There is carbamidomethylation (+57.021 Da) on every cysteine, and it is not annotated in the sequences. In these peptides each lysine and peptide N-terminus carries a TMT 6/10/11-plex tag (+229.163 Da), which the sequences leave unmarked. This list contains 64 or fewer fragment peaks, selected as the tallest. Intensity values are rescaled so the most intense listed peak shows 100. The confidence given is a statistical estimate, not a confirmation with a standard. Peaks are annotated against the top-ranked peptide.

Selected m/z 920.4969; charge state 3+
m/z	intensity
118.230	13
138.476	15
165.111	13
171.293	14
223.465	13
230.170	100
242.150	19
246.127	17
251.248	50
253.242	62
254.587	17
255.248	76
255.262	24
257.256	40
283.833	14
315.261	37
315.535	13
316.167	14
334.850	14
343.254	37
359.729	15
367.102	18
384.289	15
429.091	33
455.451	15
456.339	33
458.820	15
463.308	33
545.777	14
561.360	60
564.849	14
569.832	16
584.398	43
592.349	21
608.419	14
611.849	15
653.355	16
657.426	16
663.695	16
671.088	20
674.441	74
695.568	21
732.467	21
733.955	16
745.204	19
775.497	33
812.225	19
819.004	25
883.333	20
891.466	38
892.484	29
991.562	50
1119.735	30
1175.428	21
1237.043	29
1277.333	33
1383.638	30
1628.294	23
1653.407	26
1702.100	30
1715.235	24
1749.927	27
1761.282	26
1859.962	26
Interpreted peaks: cleaved tag (230.170); y(2) (463.308); b(3) (561.360); y(3) (592.349); b(4) (674.441); b(5) (775.497); y(6) (891.466); b(7) (991.562)
Candidate: FLAITTDCLQLLSYGNQESK
Confidence: 90%
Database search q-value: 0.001
Protein: Junction plakoglobin a (A0A3Q2EG32)
Taxon: Cyprinodon variegatus

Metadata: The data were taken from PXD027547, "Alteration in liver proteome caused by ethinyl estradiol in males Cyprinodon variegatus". Sampled organism(s): Cyprinodon variegatus. Conditions of this sample: run type: fraction series; material: liver; sex: male; TMT mix: 5 ethinyl estradiol 100 ng/L pools and 5 solvent control (DMSO) pools; time: 7 days exposure. Digestion of the proteins employed trypsin. Spectra were acquired on LTQ Orbitrap Elite.